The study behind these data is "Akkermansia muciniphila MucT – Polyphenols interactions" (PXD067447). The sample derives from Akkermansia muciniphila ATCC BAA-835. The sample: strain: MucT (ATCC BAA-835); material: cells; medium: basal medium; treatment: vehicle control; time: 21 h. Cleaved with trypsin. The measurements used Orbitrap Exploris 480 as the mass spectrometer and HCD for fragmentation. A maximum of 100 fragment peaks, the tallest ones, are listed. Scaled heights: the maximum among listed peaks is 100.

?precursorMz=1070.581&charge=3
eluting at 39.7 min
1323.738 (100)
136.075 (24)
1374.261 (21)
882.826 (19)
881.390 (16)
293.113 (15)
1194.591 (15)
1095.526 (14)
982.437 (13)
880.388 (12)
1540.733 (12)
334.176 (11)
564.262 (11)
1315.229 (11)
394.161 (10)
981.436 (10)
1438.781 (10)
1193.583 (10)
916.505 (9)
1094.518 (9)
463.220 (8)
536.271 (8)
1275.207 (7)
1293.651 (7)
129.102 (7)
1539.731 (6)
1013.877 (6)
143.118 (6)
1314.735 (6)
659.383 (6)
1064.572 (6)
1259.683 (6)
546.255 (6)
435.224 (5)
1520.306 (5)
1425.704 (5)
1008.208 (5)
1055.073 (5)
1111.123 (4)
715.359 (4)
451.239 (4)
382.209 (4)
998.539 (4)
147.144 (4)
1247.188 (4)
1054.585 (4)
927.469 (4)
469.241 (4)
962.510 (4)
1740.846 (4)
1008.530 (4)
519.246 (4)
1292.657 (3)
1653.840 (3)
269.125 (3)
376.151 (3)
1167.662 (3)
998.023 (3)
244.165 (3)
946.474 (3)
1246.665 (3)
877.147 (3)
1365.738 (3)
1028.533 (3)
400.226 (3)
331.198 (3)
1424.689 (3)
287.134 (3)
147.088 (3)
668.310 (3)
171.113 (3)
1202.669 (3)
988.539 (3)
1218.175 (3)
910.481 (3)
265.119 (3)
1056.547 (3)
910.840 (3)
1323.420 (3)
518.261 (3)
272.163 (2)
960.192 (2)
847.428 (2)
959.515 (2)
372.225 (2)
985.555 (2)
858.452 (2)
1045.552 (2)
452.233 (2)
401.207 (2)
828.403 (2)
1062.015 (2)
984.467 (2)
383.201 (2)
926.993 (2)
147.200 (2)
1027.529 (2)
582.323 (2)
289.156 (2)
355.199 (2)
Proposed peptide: GIYETPGGTILLAAHRDIETITIDREVQK - very strong, 99%
Modifications: none
Elemental formula: C141H233N39O46
Calculated monoisotopic mass: 3208.7092 Da
Share of listed intensity explained: 53%
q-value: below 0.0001
Assigned peaks:
m/z 1323.738: y24++
m/z 136.075: imm Y
m/z 1374.261: y25++
m/z 293.113: int. YE
m/z 334.176: b3+
m/z 564.262: b5+
m/z 1315.229: y24-NH3++
m/z 394.161: int. YET
m/z 1438.781: y26++
m/z 463.220: b4+
m/z 536.271: a5+
m/z 1275.207: y23++
m/z 129.102: y1-H2O+
m/z 1013.877: y27+++
m/z 143.118: a2+
m/z 1314.735: y24-H2O++
m/z 659.383: y5+
m/z 1064.572: parent-H2O+++
m/z 546.255: b5-H2O+
m/z 435.224: a4+
m/z 1520.306: y27++
m/z 1055.073: b20++
m/z 1111.123: y19++
m/z 1054.585: y18++
m/z 962.510: y16++
m/z 376.151: int. YET-H2O
m/z 1167.662: y20++
m/z 998.023: y17++
m/z 1365.738: y25-NH3++
m/z 171.113: b2+
m/z 1202.669: y10+
m/z 988.539: y8+
m/z 1218.175: y21++
m/z 265.119: int. YE-CO
m/z 959.515: y26+++
m/z 858.452: y14++
m/z 1045.552: y18-H2O++
m/z 926.993: y15++